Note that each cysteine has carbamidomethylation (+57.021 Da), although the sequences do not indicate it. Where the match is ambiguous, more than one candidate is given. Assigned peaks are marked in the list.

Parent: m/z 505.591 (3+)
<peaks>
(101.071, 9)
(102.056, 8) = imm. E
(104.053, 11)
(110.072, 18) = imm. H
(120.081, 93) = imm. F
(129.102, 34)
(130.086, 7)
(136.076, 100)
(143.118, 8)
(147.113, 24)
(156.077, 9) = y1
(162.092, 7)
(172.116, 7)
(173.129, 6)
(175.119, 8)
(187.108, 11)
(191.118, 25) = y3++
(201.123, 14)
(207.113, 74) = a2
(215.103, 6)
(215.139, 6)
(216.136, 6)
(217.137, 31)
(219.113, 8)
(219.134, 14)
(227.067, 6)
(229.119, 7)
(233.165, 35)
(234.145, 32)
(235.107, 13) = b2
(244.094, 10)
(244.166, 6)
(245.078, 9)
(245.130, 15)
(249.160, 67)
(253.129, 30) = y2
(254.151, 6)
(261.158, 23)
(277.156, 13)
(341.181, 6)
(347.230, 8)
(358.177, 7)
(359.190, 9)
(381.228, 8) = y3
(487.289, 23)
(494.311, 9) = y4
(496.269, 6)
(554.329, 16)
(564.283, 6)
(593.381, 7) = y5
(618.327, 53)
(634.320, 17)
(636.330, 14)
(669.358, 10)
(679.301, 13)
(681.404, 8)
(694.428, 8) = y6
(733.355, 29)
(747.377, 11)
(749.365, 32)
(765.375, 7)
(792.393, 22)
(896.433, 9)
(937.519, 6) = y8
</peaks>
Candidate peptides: {"SFEDVNETVIKPH": "fairly high"}
Modified residues: none
Bond coverage: 8 of 12
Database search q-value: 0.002
Observed mass: 1513.751 Da
Cleavage: one end was not made by the enzyme
Order taken from the database: S1-F2, E3-V5, N6-E7

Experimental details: Protease used: trypsin. Method used for fragmentation: HCD.